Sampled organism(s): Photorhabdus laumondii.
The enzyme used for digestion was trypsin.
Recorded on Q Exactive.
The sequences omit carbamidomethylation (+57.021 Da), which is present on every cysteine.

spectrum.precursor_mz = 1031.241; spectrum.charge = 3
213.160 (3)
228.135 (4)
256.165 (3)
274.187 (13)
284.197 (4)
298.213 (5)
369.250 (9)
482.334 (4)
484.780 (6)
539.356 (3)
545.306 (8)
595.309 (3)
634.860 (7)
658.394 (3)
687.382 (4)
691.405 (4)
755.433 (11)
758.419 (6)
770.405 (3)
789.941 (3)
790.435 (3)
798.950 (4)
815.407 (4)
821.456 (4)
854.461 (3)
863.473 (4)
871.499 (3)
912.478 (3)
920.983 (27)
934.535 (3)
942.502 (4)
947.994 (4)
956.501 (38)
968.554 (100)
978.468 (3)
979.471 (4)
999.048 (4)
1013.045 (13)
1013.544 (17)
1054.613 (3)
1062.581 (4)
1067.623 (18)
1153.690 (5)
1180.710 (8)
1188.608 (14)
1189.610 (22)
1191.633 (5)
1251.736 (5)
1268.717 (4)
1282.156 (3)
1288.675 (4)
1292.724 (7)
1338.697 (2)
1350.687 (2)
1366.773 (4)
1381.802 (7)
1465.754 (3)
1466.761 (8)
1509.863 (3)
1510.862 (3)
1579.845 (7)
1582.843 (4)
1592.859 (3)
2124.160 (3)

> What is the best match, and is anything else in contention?
VLALAAIHHQVDIQSEDALVPLAANLDVR
Chance of being right: 99%
Lower-ranked matches: nothing close

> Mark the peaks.
b2 at 213.160, internal QV at 228.135, internal ALA at 256.165, y2 at 274.187, b3 at 284.197, internal LAL at 298.213, internal LALA at 369.250, y9^2+ at 484.780, b6 at 539.356, b12^2+ at 634.860, y6 at 687.382, b13^2+ at 691.405, b14^2+ at 755.433, y7 at 758.419, b15-18^2+ at 789.941, b15-17^2+ at 790.435, b15^2+ at 798.950, b16^2+ at 863.473, y8 at 871.499, b17^2+ at 920.983, b18-17^2+ at 947.994, b18^2+ at 956.501, y9 at 968.554, b19^2+ at 1013.045, b19^2+ isotope at 1013.544, b10 at 1054.613, b20^2+ at 1062.581, y10 at 1067.623, b11 at 1153.690, y11 at 1180.710, y12 at 1251.736, b12 at 1268.717, y13 at 1366.773, b13 at 1381.802, b14 at 1509.863, b14 isotope at 1510.862, b15-17 at 1579.845, y15 at 1582.843, b20 at 2124.160

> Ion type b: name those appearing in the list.
b2, b3, b6, b10, b11, b12, b13, b14, b15, b16, b17, b18, b19 and b20.